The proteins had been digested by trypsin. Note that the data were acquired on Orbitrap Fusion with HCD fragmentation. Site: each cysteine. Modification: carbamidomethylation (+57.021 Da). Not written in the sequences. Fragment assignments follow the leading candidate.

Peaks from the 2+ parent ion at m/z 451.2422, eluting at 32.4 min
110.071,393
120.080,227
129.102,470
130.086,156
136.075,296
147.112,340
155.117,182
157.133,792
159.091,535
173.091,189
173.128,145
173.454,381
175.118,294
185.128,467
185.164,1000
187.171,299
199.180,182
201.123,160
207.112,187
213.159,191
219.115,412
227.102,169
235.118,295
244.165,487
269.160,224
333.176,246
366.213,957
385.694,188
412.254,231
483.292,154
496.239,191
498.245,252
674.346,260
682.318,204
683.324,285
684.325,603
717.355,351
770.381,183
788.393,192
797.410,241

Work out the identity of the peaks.
269.160 → y2 +HL
366.213 → y3 +P
717.355 → y6 +TSY
788.393 → y7 +A
185.128 → b2 +IA
770.381 → b7
385.694 → b7^2+
157.133 → a2
110.071 → imm H
136.075 → imm Y

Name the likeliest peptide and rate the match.
IATSYPHL
How sure: high

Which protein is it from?
ATP phosphoribosyltransferase (hisG, Q8X8T4), residues 127 to 134.

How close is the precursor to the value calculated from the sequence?
Theoretical m/z 451.2425; mass error -0.7 ppm.